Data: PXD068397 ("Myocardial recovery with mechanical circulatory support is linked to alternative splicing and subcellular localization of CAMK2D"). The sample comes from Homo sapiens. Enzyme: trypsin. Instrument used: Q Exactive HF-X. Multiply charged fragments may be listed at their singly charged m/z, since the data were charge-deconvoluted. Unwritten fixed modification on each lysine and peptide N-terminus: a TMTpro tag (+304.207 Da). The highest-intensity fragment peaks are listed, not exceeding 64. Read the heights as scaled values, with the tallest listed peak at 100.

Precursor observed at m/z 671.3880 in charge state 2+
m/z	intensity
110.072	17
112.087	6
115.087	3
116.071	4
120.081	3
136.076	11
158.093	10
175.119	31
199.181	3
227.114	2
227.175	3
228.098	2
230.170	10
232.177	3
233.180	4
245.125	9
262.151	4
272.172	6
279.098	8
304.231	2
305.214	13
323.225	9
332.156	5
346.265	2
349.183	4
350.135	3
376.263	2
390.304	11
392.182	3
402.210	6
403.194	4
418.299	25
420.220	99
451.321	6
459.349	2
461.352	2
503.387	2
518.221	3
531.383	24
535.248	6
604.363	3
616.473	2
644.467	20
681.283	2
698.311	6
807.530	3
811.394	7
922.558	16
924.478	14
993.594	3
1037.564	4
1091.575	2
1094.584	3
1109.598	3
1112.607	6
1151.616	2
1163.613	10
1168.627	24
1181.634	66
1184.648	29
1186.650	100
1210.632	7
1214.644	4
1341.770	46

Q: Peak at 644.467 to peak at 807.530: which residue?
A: A difference of 163.063 is observed; it matches tyrosine (Y), residue mass 163.063.

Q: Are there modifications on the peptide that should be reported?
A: Nope.

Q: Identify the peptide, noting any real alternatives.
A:
1) LLIYDASSR	99%

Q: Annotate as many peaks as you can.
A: 175.12 is y1; 262.15 is y2; 349.18 is y3; 420.22 is y4; 535.25 is y5; 698.31 is y6; 811.39 is y7; 924.48 is y8; 418.30 is b1; 531.38 is b2; 644.47 is b3; 807.53 is b4; 922.56 is b5; 993.59 is b6; 158.09 is y1-NH3; 245.13 is y2-NH3; 332.16 is y3-NH3; 402.21 is y4-H2O; 403.19 is y4-NH3; 518.22 is y5-NH3; 681.28 is y6-NH3; 390.30 is a1; 503.39 is a2; 616.47 is a3; 1341.77 is parent; 199.18 is int LI-CO; 227.18 is int LI; 279.10 is int YD; 350.14 is int YDA; 392.18 is int IYD; 112.09 is imm R-NH3; 136.08 is imm Y; 305.21 is whole tag